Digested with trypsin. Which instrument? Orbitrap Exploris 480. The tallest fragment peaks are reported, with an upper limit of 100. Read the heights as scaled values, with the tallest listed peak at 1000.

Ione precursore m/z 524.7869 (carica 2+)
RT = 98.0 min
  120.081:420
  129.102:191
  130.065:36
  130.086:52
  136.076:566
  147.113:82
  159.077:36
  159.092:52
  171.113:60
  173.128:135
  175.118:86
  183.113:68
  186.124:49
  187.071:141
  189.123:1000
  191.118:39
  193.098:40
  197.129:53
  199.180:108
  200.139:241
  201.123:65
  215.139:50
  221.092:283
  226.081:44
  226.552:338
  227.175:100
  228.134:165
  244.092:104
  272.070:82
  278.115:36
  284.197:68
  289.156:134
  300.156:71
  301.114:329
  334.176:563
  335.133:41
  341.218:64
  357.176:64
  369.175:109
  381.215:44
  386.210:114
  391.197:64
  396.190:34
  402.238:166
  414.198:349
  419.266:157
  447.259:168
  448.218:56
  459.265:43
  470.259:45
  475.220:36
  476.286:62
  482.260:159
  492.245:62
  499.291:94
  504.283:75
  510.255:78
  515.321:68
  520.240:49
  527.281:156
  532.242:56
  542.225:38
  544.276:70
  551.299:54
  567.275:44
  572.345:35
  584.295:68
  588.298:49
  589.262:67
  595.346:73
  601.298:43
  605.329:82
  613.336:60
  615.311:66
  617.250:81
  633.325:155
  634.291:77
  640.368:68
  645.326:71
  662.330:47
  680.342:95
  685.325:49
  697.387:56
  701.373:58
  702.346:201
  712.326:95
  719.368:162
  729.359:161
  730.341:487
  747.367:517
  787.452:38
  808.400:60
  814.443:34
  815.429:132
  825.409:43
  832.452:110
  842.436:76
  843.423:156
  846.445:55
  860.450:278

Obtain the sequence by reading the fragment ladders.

Precursor neutral mass is 1047.559 Da (m/z 524.7869, charge state 2+).

The b ladder begins at 1.007 (a proton) and is read from the N-terminus:
b2 221.092: +220.085 = a gap that could be G + Y
b3 334.176: +113.084 = L/I
b4 447.259: +113.083 = L/I
b5 504.283: +57.024 = G
b6 633.325: +129.042 = E
b7 747.367: +114.042 = N
b8 860.450: +113.083 = L/I
Spacing between the final b ion and MH+ minus water: 170.11 = a gap that could be A + V, or G + L/I

Sequence with mass gaps: <220.085>LLGENL<170.11>. L = Leu or Ile.

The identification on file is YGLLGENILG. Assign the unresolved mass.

YG weighs 220.085, for the gap of 220.085.
LG weighs 170.106, for the gap of 170.11.
Its calculated mass is 1047.560 Da, and the precursor gives 1047.559.

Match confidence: 0.99
Interpreted peaks: 189.123 is y(2)+ | 136.076 is imm. Y | 334.176 is b(3)+ | 747.367 is b(7)+ | 730.341 is b(7)-NH3+ | 414.198 is internal-LGEN | 301.114 is internal-GEN | 221.092 is b(2)+ | 860.450 is b(8)+ | 447.259 is b(4)+ | 719.368 is a(7)+ | 729.359 is b(7)-H2O+ | 419.266 is a(4)+ | 843.423 is b(8)-NH3+ | 527.281 is y(5)-H2O+ | 633.325 is b(6)+ | 832.452 is a(8)+ | 605.329 is a(6)+ | 842.436 is b(8)-H2O+ | 504.283 is b(5)+ | 300.156 is internal-LGE | 284.197 is y(3)-H2O+ | 615.311 is b(6)-H2O+ | 357.176 is internal-ENI | 341.218 is internal-NIL | 476.286 is a(5)+ | 171.113 is y(2)-H2O+ | 697.387 is y(7)-H2O+ | 470.259 is internal-ENIL | 193.098 is a(2)+